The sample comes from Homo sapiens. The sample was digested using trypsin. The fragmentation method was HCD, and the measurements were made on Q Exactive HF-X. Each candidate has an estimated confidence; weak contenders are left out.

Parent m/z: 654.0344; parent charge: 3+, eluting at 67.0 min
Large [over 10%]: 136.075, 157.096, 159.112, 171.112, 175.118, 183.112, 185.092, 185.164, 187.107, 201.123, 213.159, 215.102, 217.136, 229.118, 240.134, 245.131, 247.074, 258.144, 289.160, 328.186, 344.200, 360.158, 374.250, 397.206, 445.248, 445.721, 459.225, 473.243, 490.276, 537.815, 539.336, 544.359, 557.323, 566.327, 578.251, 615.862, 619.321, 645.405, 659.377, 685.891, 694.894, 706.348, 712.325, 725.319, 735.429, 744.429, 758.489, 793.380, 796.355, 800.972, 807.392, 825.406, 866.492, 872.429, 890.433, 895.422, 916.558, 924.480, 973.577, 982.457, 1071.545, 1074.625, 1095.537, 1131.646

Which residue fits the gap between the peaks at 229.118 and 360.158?
The spacing comes out at 131.040. That corresponds to methionine (M), residue mass 131.040.

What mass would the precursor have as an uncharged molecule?
1959.081 Da [(m/z − 1.00728) × 3].

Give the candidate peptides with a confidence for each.
LDMLVASVGTGGTITGIARK, probability 0.99

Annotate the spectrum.
157.096 = int VG, 159.112 = int SV-CO, 171.112 = int VA, 185.164 = int LV-CO, 187.107 = int SV, 201.123 = a2+, 213.159 = int LV, 217.136 = int ML-CO, 229.118 = b2+, 240.134 = int VAS-H2O, 245.131 = int ML, 247.074 = int DM, 258.144 = int VAS, 344.200 = int MLV, 360.158 = b3+, 374.250 = y3+, 445.248 = a4+, 459.225 = int DMLV, 473.243 = b4+, 537.815 = y11++, 544.359 = y5+, 557.323 = y12-H2O++, 566.327 = y12++, 615.862 = y13++, 645.405 = y6+, 659.377 = y14++, 685.891 = y15-H2O++, 694.894 = y15++, 735.429 = y16-H2O++, 744.429 = y16++, 758.489 = y7+, 800.972 = y17++, 866.492 = y18++, 916.558 = y9+, 973.577 = y10+, 1074.625 = y11+, 1131.646 = y12+
Looks chimeric with: GDTLSHTLVFPSSEAFPR, 3+, precursor 654.33. Ions: 175.118 = y1+, 490.276 = y4+, 619.321 = y5+, 706.348 = y6+, 712.325 = b7+, 793.380 = y7+, 825.406 = b8+, 890.433 = y8+, 924.480 = b9+, 1071.545 = b10+